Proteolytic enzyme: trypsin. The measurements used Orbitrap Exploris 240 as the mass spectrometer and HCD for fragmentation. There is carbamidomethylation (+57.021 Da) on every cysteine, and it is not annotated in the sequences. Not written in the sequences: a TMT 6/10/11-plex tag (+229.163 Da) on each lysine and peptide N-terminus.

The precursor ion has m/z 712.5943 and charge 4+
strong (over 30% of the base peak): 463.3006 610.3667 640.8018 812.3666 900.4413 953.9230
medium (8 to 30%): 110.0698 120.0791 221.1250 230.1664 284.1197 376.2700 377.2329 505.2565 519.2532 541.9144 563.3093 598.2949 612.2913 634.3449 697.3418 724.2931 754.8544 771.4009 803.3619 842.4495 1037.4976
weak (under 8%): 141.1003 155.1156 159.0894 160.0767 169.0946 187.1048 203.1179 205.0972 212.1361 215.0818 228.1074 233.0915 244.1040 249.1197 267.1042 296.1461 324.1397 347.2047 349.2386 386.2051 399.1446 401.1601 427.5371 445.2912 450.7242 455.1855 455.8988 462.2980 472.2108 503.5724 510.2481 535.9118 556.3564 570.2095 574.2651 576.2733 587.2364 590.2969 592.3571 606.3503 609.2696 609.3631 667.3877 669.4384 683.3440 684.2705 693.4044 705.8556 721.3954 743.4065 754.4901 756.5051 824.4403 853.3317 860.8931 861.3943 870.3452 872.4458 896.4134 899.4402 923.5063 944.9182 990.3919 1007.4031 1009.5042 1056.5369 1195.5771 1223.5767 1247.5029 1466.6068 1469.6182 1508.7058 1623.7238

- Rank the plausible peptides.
  FWAHEHWGLDDPADVMTFSK
Est. probability: 99%

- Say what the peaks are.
  110.0698 (immonium H), 120.0791 (immonium F), 141.1003 (internal PA-CO), 159.0894 (immonium W), 169.0946 (internal PA), 205.0972 (internal MT-CO), 215.0818 (internal MT-H2O), 221.1250 (internal TF-CO), 230.1664 (whole tag), 233.0915 (internal MT), 244.1040 (internal WG), 249.1197 (internal TF), 267.1042 (internal HE), 284.1197 (internal DPA), 296.1461 (internal HW-CO), 324.1397 (internal HW), 347.2047 (y4-H2O^2), 349.2386 (a1), 376.2700 (y1), 377.2329 (b1), 386.2051 (b4^2), 399.1446 (internal DDPA), 401.1601 (internal GLDD), 427.5371 (b8^3), 445.2912 (y2-H2O), 450.7242 (b5^2), 463.3006 (y2), 472.2108 (internal WGLD), 503.5724 (b10^3), 510.2481 (b6-H2O^2), 519.2532 (b6^2), 541.9144 (b11^3), 563.3093 (b2), 574.2651 (b12^3), 592.3571 (y3-H2O), 606.3503 (a3), 610.3667 (y3), 612.2913 (b7^2), 634.3449 (b3), 640.8018 (b8^2), 693.4044 (y4-H2O), 697.3418 (b9^2), 743.4065 (a4), 754.8544 (b10^2), 771.4009 (b4), 803.3619 (b11-H2O^2), 812.3666 (b11^2), 824.4403 (y5-H2O), 842.4495 (y5), 860.8931 (b12^2), 861.3943 (b12^2 13C), 872.4458 (a5), 896.4134 (b13^2), 900.4413 (b5), 923.5063 (y6-H2O), 944.9182 (b14-H2O^2), 953.9230 (b14^2), 1009.5042 (a6), 1037.4976 (b6), 1056.5369 (y7), 1195.5771 (a7), 1223.5767 (b7), 1508.7058 (b10), 1623.7238 (b11)

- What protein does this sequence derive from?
  4-aminobutyrate aminotransferase, mitochondrial (Abat, P61922), residues 338 to 357.

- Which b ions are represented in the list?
  b1, b2, b3, b4, b5, b6, b7, b8, b9, b10, b11, b12, b13 and b14.